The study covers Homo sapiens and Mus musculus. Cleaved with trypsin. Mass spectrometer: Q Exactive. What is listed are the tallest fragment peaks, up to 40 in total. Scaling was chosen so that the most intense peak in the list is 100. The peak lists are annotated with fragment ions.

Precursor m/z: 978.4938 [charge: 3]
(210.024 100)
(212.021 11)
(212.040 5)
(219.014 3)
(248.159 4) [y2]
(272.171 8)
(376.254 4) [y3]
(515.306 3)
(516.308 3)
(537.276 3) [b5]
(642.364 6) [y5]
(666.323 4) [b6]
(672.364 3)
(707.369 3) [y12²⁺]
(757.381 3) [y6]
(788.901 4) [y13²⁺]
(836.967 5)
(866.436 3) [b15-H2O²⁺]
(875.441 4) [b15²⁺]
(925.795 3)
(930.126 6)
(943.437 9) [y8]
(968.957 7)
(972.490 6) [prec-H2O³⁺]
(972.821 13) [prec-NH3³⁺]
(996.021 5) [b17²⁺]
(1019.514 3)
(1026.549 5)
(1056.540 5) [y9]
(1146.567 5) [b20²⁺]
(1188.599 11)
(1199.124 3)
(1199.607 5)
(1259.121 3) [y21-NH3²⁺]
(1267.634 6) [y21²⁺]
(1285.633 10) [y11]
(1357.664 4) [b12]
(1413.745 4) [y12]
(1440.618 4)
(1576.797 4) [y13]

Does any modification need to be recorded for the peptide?
No, none.

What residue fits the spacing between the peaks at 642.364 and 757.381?
The difference is 115.017, which corresponds to aspartate (D), residue mass 115.027.

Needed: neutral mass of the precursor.
Neutral mass = 3 × (m/z − 1.00728) = 2932.460 Da.

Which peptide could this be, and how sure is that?
SALQHEKEGYTIYKTQLGEDHEKTK
Confidence: 99%
Lower-ranked matches: none found

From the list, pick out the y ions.
y2, y3, y5, y6, y8, y9, y11, y12, y13 and y21.